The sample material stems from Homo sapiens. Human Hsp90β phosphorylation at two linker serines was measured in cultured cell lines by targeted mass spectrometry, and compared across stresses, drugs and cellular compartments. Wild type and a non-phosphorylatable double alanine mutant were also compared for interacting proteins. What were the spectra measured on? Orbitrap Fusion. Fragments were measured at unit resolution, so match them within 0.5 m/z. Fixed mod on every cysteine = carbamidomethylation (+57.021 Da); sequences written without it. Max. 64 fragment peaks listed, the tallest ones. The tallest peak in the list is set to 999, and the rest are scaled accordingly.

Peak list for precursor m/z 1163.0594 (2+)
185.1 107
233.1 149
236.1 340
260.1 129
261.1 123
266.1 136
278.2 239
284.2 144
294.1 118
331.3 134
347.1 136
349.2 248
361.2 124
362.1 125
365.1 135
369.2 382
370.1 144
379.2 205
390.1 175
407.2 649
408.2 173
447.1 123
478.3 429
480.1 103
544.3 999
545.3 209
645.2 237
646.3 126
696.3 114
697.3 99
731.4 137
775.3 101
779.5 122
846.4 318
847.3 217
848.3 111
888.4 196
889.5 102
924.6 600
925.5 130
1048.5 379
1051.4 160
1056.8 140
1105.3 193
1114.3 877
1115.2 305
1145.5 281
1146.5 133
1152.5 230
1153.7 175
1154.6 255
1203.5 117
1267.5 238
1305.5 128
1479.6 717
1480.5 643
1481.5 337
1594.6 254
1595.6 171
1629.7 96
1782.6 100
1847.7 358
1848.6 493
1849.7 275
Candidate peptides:
* VK(+8)IEPGVDPDDTYNETPYEK(+8) (almost certain)
Modifications: a heavy SILAC label on K2 and a heavy SILAC label on K20
Calculated monoisotopic mass: 2324.1031 Da
Precursor mass error: +0.5 ppm
Backbone bonds with an ion: 13 of 19
From protein: Aminopeptidase B (RNPEP, Q9H4A4)
Interpreted peaks: 544.3 -> y4, 1479.6 -> y12, 1480.5 -> y12 isotope, 924.6 -> y16 2+, 1848.6 -> y16 isotope, 478.3 -> b4, 1847.7 -> y16, 236.1 -> b2, 846.4 -> b8, 1145.5 -> a11, 1594.6 -> y13, 349.2 -> b3, 1267.5 -> y10, 645.2 -> y5, 1152.5 -> y9, 545.3 -> y4 isotope, 888.4 -> y7, 1153.7 -> y9 isotope, 1595.6 -> y13 isotope, 1051.4 -> y8, 284.2 -> y2, 731.4 -> b7, 266.1 -> y2-H2O, 331.3 -> b3-H2O, 646.3 -> y5 isotope, 447.1 -> y3, 889.5 -> y7 isotope